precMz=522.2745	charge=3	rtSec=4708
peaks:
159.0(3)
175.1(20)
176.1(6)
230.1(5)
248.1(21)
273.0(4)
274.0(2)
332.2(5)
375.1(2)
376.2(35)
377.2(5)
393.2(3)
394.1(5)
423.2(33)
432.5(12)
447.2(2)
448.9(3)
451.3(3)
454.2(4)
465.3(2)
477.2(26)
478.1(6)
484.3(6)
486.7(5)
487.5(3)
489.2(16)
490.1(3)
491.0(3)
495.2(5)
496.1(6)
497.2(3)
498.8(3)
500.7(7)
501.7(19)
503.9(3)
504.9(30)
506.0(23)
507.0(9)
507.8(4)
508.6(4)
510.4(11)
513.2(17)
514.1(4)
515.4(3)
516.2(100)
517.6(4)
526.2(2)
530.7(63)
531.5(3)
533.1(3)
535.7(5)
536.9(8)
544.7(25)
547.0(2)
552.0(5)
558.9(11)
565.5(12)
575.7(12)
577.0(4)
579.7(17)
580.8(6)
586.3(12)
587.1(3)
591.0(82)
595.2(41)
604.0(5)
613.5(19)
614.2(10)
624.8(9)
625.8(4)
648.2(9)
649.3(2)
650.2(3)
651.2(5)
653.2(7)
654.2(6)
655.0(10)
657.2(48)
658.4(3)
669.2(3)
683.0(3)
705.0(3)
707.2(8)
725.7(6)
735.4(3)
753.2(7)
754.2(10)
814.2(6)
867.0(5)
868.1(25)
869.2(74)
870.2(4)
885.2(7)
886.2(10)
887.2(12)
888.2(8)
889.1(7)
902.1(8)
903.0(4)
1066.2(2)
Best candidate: [TMT6plex]-MAPEEDWTK[TMT6plex]
Match probability: 95%
Theoretical neutral mass: 1563.8009 Da
Precursor mass error: +0.5 ppm
Bonds covered: 3 of 8
Source protein: GDP-fucose protein O-fucosyltransferase 2 (Pofut2, Q8VHI3)
Neutral mass: 1563.802 Da
Stretches of unproven order: M1-E4, E5-W7
Fragment matches: 159.0: imm. W; 376.2: y1; 377.2: y1 isotope; 454.2: y5++; 477.2: y2; 478.1: y2 isotope; 516.2: precursor-H2O+++; 544.7: b7++; 586.3: b8-H2O++; 595.2: b8++

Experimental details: The analysed material came from Mus musculus. The study asks how loss of sacsin, the protein mutated in the inherited cerebellar ataxia ARSACS, causes cellular deficits. Sacsin knockout and wild type human SH-SY5Y cells and mouse primary cortical neurons were profiled by proteome, phosphoproteome, kinome and surfaceome analyses. The single run here is a TMT-multiplexed primary neuron proteome search result that combines both genotypes. The protein sample was treated with trypsin for digestion. The data were collected using CID fragmentation. Fragment m/z values are accurate only to about 0.5.